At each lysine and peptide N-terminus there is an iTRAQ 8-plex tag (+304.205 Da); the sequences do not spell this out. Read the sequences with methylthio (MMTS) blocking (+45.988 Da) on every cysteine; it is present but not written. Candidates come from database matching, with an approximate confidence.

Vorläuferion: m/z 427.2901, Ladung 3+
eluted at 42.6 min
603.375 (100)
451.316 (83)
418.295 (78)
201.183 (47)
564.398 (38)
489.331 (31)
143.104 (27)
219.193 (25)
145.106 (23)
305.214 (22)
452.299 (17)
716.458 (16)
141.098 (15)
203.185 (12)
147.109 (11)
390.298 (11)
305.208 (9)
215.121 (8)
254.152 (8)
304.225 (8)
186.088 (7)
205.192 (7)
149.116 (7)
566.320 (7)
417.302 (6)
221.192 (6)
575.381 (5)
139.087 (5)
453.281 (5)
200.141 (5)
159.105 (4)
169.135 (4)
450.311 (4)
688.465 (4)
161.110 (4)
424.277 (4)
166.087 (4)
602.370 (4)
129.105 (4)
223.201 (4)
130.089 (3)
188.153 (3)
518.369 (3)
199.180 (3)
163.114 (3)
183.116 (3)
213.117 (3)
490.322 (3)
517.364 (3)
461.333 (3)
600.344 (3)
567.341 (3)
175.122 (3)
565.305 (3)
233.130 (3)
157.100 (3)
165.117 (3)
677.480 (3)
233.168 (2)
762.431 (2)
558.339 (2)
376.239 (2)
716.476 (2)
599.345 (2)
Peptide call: ALGGLLK
Confidence: 0.25
Close rivals: ALGGILK (0.25); AIGGIIK (0.25)
Mass alone cannot separate the I and L versions.
Neutral mass: 1278.848 Da
Fragment assignments (top candidate):
ion	m/z
whole tag	305.214
y1	451.316
a2	461.333
b2	489.331
y2	564.398
a4	575.381
b4	603.375
y3	677.480
a5	688.465
b5	716.458

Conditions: Sample: Homo sapiens. Conditions of this sample: strain: Calu-3; material: cells. Proteins were proteolysed with trypsin. Data were collected on TripleTOF 5600.